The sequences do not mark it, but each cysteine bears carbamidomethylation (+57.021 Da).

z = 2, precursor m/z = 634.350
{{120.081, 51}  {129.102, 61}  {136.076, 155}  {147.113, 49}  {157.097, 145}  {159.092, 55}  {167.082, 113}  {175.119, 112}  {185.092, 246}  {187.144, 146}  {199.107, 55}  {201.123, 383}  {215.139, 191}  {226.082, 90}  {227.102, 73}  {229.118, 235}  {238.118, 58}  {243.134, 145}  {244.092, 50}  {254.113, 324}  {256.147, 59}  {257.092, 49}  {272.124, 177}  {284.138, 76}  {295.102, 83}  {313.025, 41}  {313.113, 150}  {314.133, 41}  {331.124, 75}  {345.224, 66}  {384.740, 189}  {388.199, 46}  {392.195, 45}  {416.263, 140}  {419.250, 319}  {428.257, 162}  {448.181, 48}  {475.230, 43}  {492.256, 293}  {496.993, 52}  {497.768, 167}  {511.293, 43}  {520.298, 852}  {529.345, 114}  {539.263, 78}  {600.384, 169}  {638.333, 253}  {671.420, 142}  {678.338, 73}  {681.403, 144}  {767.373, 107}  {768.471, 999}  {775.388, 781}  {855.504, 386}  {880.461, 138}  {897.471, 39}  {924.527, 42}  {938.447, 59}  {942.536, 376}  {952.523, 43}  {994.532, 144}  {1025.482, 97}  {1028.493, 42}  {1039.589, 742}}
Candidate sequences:
  VEPSSPAALAGLR (99%)
Modified residues: none
Formula: C55H94N16O18
Cleavages seen: 10 of 12
Neutral mass: 1266.685 Da
Stretches of unproven order: V1-E2, G11-L12
Fragment annotation:
mz,ion
768.471,y8+
520.298,y11++
1039.589,y11+
855.504,y9+
201.123,a2+
942.536,y10+
254.113,internal-PSS-H2O
419.250,y9-H2O++
185.092,internal-PS
229.118,b2+
384.740,y8++
272.124,internal-PSS
600.384,y6+
428.257,y9++
157.097,internal-PS-CO
671.420,y7+
416.263,y4+
529.345,y5+
167.082,internal-PS-H2O
175.119,y1+
227.102,internal-EP
345.224,y3+
199.107,internal-EP-CO
511.293,y11-H2O++
924.527,y10-H2O+
314.133,internal-EPS

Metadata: Organism(s): Homo sapiens. Tandem mass spectra were obtained by HCD.